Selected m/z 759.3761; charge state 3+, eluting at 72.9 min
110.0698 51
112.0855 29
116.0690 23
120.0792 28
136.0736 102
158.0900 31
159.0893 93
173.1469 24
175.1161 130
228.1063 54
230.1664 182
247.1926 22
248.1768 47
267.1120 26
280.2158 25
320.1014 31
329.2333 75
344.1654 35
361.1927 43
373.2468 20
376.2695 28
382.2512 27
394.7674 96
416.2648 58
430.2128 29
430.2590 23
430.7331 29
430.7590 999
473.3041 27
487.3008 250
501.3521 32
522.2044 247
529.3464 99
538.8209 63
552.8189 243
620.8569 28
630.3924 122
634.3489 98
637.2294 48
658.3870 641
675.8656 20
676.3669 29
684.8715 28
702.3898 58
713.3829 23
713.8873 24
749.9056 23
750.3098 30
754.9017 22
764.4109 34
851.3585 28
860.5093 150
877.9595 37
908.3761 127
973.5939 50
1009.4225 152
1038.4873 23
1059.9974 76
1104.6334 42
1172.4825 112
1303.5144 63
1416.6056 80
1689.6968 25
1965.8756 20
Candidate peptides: none found

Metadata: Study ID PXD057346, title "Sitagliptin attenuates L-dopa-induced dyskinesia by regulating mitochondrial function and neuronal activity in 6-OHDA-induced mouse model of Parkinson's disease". Taxonomy: Mus musculus. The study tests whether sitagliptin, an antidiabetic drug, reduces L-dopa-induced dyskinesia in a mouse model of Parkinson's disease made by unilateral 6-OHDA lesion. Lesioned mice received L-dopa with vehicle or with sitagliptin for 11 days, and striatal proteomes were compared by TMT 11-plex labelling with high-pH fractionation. The sample: run type: fraction series; material: striatum; mixed conditions: vehicle + L-dopa and sitagliptin + L-dopa; fraction: fraction 03. For digestion, trypsin was used. MS instrument: Orbitrap Exploris 240 | fragmentation: HCD.